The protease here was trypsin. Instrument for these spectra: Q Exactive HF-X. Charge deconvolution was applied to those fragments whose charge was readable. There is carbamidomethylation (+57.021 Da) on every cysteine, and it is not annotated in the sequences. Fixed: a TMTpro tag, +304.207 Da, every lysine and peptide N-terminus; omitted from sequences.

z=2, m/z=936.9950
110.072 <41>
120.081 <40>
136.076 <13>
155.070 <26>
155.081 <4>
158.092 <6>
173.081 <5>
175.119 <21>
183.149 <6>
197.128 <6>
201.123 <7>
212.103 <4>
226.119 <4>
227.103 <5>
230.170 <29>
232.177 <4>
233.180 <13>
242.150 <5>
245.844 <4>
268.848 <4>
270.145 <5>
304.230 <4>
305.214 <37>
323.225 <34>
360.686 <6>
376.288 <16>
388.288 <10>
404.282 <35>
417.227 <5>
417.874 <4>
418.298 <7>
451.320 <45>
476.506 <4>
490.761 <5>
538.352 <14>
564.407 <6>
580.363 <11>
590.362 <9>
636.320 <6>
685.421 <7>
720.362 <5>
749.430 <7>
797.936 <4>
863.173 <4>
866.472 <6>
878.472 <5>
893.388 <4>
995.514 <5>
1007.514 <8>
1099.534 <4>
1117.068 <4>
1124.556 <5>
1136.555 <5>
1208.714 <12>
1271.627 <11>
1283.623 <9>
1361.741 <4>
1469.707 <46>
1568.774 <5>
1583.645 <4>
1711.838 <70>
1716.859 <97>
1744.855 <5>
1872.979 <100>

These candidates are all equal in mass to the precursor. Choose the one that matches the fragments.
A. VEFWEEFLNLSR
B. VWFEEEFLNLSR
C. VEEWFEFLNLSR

B

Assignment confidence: 0.99
Peak labels:
120.081,imm F
158.092,y1-NH3
175.119,y1
305.214,cleaved tag
376.288,a1
404.282,b1
590.362,b2
749.430,y6
866.472,b4
878.472,y7
995.514,b5
1007.514,y8
1124.556,b6
1136.555,y9
1271.627,b7
1283.623,y10
1469.707,y11
1872.979,precursor